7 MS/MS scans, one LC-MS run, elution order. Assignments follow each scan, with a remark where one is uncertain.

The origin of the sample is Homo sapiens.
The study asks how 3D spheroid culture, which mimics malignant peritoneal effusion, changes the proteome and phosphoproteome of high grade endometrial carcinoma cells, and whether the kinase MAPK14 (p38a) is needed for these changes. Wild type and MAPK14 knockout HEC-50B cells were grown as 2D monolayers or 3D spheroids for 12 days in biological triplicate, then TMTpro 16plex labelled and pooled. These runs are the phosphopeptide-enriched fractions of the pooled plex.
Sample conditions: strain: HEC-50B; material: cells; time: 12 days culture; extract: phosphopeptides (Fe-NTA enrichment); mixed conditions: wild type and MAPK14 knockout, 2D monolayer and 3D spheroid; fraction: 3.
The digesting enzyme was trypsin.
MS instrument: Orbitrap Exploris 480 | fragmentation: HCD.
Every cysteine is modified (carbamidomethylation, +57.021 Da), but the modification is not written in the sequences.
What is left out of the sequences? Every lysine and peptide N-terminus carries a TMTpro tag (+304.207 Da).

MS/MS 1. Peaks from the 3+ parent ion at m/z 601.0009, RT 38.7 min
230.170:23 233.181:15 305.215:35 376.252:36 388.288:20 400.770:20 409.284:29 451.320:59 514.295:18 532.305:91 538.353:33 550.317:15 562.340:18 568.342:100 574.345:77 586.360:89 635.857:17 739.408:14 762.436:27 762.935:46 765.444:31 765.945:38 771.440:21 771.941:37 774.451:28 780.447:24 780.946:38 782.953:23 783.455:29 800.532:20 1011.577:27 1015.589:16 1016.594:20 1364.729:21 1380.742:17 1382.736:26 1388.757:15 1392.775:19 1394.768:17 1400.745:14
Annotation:
305.215,whole tag
376.252,b1
400.770,y4-NH3^2+
409.284,y4^2+
451.320,y1
532.305,b3-H3PO4
568.342,prec-H3PO4^3+
586.360,y8^2+
800.532,y4-NH3
Candidates, best first: {"ASS[Phospho]PAGEPLRK": "65%"}

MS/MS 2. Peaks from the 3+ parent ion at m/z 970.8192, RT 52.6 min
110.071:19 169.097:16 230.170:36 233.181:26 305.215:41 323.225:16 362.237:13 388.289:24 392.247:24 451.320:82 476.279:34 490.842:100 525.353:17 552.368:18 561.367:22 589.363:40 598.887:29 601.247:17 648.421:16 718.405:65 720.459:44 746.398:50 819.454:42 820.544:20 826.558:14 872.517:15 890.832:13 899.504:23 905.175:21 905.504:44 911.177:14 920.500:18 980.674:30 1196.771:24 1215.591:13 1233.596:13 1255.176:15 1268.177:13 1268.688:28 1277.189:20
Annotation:
305.215,whole tag
362.237,b1
451.320,y1
476.279,b2
490.842,y3^2+
525.353,y4-H3PO4^2+
561.367,a3
589.363,b3
598.887,y5-H3PO4^2+
648.421,y6-H3PO4^2+
718.405,b4
819.454,b5
920.500,b6
980.674,y3
1196.771,y5-H3PO4
1233.596,b9-H3PO4
Candidates, best first: {"GNIETTS[Phospho]EDGQVFS[Phospho]PKK picked at isotope +1": "70%"}

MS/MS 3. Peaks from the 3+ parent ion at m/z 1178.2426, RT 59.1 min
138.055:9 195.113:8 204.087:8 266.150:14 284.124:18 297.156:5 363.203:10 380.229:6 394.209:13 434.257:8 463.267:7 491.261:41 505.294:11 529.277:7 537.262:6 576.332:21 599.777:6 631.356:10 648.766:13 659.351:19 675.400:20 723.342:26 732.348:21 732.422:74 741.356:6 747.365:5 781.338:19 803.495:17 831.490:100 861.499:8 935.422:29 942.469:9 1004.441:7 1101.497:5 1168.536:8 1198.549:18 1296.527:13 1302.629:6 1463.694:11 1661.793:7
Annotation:
195.113,PP internal
266.150,PPA internal
284.124,PGE internal
297.156,PAQ internal
363.203,PPPA internal
394.209,PPAQ internal
434.257,b1
491.261,PPPAQ internal
505.294,b2
537.262,y5
576.332,b3
599.777,y11-H3PO4^2+
648.766,y11^2+
675.400,b4
723.342,y6
732.348,y14-H3PO4^2+
732.422,b5
781.338,y14^2+
803.495,a6
831.490,b6
935.422,y8
1004.441,y9-H3PO4
1101.497,y10-H3PO4
1198.549,y11-H3PO4
1296.527,y11
1463.694,y14-H3PO4
1661.793,y16-H3PO4
Candidates, best first: {"EAAVGVPPPAQPAPGEPTPPAPPS[Phospho]PDWTSSSR picked at isotope +1": "85%"}
Order taken from the database: P7-T18, P19-A21, P22-S24, P25-D26, T28-R32

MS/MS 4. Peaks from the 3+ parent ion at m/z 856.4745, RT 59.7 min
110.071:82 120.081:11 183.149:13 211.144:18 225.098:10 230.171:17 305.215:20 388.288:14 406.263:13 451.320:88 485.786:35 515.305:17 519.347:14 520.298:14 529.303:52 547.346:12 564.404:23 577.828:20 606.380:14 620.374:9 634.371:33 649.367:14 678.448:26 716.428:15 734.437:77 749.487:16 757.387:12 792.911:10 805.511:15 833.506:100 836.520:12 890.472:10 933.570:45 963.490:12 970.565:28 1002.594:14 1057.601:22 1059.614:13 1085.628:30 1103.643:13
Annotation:
110.071,immonium H
183.149,PL-CO internal
211.144,PL internal
225.098,HS internal
305.215,whole tag
406.263,b1
451.320,y1
485.786,b6^2+
519.347,b2
520.298,b7-H2O^2+
529.303,b7^2+
564.404,y2
577.828,b8^2+
606.380,b3
634.371,b9^2+
678.448,y3
716.428,b4-H2O
734.437,b4
749.487,y4
805.511,a5
833.506,b5
836.520,y5
933.570,y6
970.565,b6
1002.594,y7-H3PO4
1057.601,b7
1103.643,y8-H3PO4
Candidates, best first: {"TLSQVHSPLVTS[Phospho]PSANLK": "95%"}
Cleavage: one end was not made by the enzyme | Order taken from the database: V10-S12

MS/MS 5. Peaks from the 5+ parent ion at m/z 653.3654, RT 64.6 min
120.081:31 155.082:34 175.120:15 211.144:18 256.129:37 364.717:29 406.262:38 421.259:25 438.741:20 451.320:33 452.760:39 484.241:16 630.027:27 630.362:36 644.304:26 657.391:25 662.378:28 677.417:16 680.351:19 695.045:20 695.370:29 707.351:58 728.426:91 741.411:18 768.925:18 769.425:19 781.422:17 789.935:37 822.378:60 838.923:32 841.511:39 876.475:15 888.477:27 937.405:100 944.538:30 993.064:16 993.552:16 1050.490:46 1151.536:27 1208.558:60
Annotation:
175.120,y1
406.262,b1
452.760,y9^2+
657.391,b4
728.426,b5
741.411,y15-H3PO4^2+
789.935,y16-H3PO4^2+
838.923,y16^2+
841.511,b6
944.538,y19-H3PO4^2+
993.064,y20-H3PO4^2+
Candidates, best first: {"TPPGALLGAPPPLVPAPRPSS[Phospho]PPRGPGPAR picked at isotope +1": "80%", "TPPGALLGAPPPLVPAPRPS[Phospho]SPPRGPGPAR picked at isotope +1": "10%"}
The site of the modification is ambiguous.

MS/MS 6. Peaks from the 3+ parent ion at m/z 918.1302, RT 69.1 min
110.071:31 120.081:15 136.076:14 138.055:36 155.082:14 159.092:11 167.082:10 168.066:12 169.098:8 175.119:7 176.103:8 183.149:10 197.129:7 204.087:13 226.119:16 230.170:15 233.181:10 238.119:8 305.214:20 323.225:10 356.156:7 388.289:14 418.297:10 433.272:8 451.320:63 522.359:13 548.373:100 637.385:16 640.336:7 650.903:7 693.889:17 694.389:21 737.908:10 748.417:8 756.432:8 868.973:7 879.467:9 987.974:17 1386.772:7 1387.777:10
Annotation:
159.092,immonium W
305.214,whole tag
451.320,y1
548.373,y2
693.889,b9^2+
694.389,b9^2+ isotope
1386.772,b9
1387.777,b9 isotope
Candidates, best first: {"RPTLAWLEDSSSCS[Phospho]DIPK picked at isotope +2": "25%", "RPTLAWLEDSSS[Phospho]CSDIPK picked at isotope +2": "15%", "RPTLAWLEDSS[Phospho]SCSDIPK picked at isotope +2": "10%", "RPTLAWLEDS[Phospho]SSCSDIPK picked at isotope +2": "10%"}
The site of the modification is ambiguous.

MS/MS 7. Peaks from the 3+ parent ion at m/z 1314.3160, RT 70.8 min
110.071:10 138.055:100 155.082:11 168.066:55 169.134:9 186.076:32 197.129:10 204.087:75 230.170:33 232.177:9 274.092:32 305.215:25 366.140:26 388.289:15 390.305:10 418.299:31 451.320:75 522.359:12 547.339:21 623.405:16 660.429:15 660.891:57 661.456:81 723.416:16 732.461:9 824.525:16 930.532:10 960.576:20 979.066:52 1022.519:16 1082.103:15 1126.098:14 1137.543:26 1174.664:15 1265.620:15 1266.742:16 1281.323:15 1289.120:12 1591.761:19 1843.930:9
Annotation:
305.215,whole tag
390.305,a1
418.299,b1
451.320,y1
547.339,b2
660.429,b3
661.456,y3
824.525,y4
1022.519,b6
1126.098,y18^2+
1137.543,b7
1265.620,b8
1266.742,y9
1281.323,prec-H3PO4^3+
1591.761,b12-H3PO4
Candidates, best first: {"LELCSDDQGSLS[Phospho]PARETSIDDGLGSQYPLK picked at isotope +1": "80%", "LELCSDDQGS[Phospho]LSPARETSIDDGLGSQYPLK picked at isotope +1": "10%"}
The site of the modification is ambiguous.